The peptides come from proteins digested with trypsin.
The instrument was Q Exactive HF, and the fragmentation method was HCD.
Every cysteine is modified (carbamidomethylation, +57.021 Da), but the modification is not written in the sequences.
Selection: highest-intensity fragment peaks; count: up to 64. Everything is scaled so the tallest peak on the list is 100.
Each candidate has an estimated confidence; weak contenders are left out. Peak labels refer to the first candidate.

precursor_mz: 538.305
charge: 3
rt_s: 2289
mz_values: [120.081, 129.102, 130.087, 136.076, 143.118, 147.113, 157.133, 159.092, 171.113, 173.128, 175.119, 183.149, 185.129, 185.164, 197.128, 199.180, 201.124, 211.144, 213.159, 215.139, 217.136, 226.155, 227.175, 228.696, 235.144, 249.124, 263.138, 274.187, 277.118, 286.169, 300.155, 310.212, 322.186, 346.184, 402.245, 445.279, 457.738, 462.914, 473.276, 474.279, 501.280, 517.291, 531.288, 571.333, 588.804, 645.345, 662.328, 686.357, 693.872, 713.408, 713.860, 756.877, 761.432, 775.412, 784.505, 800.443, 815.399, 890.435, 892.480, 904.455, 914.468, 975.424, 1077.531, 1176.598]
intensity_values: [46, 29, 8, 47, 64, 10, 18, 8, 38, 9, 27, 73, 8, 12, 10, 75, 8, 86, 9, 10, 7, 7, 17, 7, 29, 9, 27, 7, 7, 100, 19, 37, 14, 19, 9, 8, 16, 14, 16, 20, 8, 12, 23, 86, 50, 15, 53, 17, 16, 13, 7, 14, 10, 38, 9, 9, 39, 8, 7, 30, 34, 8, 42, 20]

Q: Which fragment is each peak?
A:
m/z 136.076: Y immonium
m/z 175.119: y1
m/z 183.149: IP-CO internal
m/z 185.164: LV-CO internal
m/z 199.180: a2
m/z 211.144: IP internal
m/z 213.159: LV internal
m/z 226.155: PK internal
m/z 227.175: b2
m/z 235.144: VY-CO internal
m/z 263.138: VY internal
m/z 286.169: y5^2
m/z 310.212: PLV internal
m/z 346.184: y3
m/z 457.738: y8^2
m/z 462.914: y12^3
m/z 473.276: PLVY internal
m/z 474.279: y4
m/z 571.333: y5
m/z 588.804: y10^2
m/z 645.345: y11^2
m/z 686.357: y6
m/z 693.872: y12^2
m/z 815.399: y7
m/z 914.468: y8
m/z 1077.531: y9
m/z 1176.598: y10

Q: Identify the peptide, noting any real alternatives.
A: LIPLVYVEDPKGNR 99%